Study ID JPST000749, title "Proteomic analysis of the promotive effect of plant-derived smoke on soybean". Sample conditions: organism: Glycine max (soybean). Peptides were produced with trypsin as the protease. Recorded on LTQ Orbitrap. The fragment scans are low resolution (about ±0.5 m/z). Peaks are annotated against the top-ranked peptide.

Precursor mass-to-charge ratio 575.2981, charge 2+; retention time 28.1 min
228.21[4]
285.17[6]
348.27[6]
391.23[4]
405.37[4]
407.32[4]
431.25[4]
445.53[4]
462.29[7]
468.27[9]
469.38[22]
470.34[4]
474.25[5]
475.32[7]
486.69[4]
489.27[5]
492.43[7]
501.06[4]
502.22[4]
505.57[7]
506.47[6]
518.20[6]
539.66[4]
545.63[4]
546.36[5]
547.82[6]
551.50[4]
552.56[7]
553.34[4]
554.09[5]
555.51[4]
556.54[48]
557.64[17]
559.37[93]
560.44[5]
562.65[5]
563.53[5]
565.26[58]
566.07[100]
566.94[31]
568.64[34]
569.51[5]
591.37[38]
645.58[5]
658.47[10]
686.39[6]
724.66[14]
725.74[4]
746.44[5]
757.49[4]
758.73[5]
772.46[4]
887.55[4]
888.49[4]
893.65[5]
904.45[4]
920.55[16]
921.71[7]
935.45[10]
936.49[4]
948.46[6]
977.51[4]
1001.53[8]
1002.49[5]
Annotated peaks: 566.07 [p-18(2+)], 559.37 [y5], 591.37 [b5], 935.45 [y8], 658.47 [y6], 468.27 [y8(2+)], 462.29 [y4], 475.32 [b4-17], 474.25 [b4-18], 560.44 [y5+i], 888.49 [b8], 772.46 [y7], 936.49 [y8+i], 757.49 [b7-18]
Matches:
1. VDYNVPSISR (99%)
Modifications: none
Elemental formula: C50H80N14O17
Monoisotopic mass: 1148.5826 Da
Error: -0.8 ppm
Matched intensity: 40%
Backbone bonds with an ion: 6 of 9
Precursor neutral mass: 1148.582 Da